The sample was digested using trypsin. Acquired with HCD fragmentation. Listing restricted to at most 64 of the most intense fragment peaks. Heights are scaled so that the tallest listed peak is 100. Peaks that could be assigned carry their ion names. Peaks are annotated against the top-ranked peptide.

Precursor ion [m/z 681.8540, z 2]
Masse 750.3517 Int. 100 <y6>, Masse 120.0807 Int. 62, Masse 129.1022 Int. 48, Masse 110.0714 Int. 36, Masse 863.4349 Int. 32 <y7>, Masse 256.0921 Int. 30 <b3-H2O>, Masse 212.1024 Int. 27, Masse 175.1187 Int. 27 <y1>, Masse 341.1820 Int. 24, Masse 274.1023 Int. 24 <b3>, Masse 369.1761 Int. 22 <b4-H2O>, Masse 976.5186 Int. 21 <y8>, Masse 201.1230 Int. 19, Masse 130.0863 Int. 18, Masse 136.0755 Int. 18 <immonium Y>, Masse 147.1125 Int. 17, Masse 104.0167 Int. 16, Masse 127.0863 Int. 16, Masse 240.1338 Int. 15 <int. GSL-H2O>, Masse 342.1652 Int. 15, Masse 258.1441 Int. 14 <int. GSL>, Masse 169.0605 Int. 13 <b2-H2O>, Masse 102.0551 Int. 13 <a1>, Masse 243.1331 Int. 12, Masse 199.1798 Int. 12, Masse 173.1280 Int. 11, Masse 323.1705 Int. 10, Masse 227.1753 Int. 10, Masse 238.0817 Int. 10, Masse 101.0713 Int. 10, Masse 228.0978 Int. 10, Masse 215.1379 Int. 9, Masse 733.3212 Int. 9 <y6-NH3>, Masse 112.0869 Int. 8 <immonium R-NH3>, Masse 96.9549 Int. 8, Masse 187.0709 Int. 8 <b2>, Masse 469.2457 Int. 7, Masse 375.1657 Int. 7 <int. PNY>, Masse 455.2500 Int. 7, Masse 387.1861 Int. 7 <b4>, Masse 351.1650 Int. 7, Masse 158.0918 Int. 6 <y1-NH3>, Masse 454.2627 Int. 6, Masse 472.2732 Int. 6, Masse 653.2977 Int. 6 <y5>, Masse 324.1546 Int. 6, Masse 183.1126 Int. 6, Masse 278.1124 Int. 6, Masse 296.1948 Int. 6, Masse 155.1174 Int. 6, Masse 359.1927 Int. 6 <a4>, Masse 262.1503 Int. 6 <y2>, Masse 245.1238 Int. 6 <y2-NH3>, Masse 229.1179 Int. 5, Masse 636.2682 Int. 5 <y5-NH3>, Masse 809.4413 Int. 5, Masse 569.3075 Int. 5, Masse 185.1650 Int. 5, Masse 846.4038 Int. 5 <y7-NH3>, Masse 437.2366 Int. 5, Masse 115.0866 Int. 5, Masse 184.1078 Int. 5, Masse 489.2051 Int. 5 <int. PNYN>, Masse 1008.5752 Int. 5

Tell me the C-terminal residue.
Arginine [R].

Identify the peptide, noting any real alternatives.
EGSLLLPNYNSR 99%